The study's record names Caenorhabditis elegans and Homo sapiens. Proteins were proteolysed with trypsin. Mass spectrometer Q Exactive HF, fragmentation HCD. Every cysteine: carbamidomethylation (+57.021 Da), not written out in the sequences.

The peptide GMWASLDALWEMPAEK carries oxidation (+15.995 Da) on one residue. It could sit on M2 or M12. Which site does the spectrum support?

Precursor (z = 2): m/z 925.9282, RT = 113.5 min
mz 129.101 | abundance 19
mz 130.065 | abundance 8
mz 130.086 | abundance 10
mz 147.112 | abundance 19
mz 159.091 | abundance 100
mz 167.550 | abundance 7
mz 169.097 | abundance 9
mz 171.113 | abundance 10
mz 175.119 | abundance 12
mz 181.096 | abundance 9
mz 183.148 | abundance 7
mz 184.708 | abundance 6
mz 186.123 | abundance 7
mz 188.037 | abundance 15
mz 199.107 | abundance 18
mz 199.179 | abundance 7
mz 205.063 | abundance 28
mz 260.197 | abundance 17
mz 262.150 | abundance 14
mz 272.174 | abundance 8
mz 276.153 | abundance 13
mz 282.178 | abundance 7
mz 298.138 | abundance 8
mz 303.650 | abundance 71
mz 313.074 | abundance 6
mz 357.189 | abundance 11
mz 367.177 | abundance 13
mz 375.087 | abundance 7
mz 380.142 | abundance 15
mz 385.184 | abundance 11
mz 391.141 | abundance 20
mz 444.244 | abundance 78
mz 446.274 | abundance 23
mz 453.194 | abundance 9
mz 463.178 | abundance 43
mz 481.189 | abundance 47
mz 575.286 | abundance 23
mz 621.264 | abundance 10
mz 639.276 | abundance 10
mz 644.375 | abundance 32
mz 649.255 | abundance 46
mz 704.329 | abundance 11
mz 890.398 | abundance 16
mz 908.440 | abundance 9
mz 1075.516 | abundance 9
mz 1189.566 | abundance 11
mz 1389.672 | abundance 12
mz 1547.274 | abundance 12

What is seen for b2 at 205.063, b3 at 391.141 and y5 at 575.286 fits M2 and does not fit M12. It is on M2, making the peptide GM[+15.9949]WASLDALWEMPAEK.

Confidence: very high
Ion assignments:
y1: 147.112
y2: 276.153
y4: 444.244
y5: 575.286
y6: 704.329
y7: 890.398
y10: 1189.566
y12: 1389.672
b2: 205.063
b3: 391.141
y1-H2O: 129.101
y1-NH3: 130.086
PAE internal: 298.138
immonium W: 159.091